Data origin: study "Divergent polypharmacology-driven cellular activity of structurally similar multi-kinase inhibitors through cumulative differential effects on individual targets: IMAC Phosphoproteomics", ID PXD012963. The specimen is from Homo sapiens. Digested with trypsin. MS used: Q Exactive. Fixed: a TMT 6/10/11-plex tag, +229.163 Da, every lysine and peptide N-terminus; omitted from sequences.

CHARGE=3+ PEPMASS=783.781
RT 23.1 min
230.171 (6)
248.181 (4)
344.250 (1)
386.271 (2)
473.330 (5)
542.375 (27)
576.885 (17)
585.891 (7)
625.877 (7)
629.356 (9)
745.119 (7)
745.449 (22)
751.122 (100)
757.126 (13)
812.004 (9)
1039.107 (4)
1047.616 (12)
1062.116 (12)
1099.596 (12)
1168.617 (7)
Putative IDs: {"RAGDLLEDS[Phospho]PKRPK": "90%"}
Modifications: phosphorylation on S9
Cleavages seen: 5 of 13
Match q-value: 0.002
Source protein: Hepatoma-derived growth factor (HDGF, P51858)
Protein positions: 157-170
Protein's organism: Homo sapiens
Precursor neutral mass: 2348.321 Da
Order taken from the database: A2-D4, L5-D8, P10-R12, P13-K14
Fragment matches:
| m/z | ion |
|---|---|
| 230.171 | cleaved tag |
| 386.271 | b1 |
| 473.330 | y2 |
| 542.375 | y5^2+ |
| 576.885 | y6-H3PO4^2+ |
| 625.877 | y6^2+ |
| 629.356 | b4 |
| 751.122 | precursor-H3PO4^3+ |
| 812.004 | y10-H3PO4^2+ |
| 1099.596 | b8 |
| 1168.617 | b9-H3PO4 |